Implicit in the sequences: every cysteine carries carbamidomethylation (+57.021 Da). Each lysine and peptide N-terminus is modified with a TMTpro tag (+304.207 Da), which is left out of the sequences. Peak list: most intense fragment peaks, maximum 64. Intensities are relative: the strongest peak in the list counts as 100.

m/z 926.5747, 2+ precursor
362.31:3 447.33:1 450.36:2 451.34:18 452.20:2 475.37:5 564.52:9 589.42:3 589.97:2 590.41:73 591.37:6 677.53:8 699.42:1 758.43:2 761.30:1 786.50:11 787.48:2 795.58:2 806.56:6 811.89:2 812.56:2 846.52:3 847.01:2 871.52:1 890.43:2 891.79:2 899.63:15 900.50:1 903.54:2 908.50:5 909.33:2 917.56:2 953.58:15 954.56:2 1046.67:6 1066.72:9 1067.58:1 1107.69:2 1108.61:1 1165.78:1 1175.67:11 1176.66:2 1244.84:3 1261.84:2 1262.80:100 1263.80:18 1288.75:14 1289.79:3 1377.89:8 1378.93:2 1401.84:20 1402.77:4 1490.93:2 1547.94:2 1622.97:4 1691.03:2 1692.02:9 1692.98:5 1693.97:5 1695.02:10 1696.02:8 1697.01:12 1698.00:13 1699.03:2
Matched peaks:
| m/z | ion |
|---|---|
| 451.34 | y(1) +K |
| 564.52 | y(2) +I |
| 677.53 | y(3) +L |
| 806.56 | y(4) +E |
| 953.58 | y(5) +F |
| 1066.72 | y(6) +I |
| 1262.80 | y(8) +PV |
| 1377.89 | y(9) +D |
| 362.31 | b(1) +G |
| 475.37 | b(2) +L |
| 590.41 | b(3) +D |
| 786.50 | b(5) +PV |
| 899.63 | b(6) +I |
| 1046.67 | b(7) +F |
| 1175.67 | b(8) +E |
| 1288.75 | b(9) +L |
| 1401.84 | b(10) +I |
| 1244.84 | y(8)-H2O |
| 447.33 | a(2) |
| 758.43 | a(5) |
| 917.56 | p-H2O 2+ |
| 452.20 | y(1) iso1 |
| 591.37 | b(3) iso1 |
| 787.48 | b(5) iso1 |
| 900.50 | b(6) iso1 |
| 954.56 | y(5) iso1 |
| 1067.58 | y(6) iso1 |
| 1176.66 | b(8) iso1 |
| 1263.80 | y(8) iso1 |
| 1289.79 | b(9) iso1 |
| 1378.93 | y(9) iso1 |
| 1402.77 | b(10) iso1 |
Putative peptide: GLDPVIFELIK
Confidence: firm, 99%
Precursor error: -1.0 ppm
Bonds covered: 9 of 10
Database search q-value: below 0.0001
Taxon: Streptomyces formicae
Neutral mass: 1851.135 Da

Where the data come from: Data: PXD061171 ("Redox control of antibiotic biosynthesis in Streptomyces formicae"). Organism of origin: Streptomyces formicae. Sample details: material: whole-cell biomass; medium: SFM agar; time: 5 days growth. The proteins were cleaved with trypsin. The peptide ions were fragmented by CID; the mass spectrometer was Orbitrap Eclipse. Expect fragment mass errors of up to 0.5 m/z.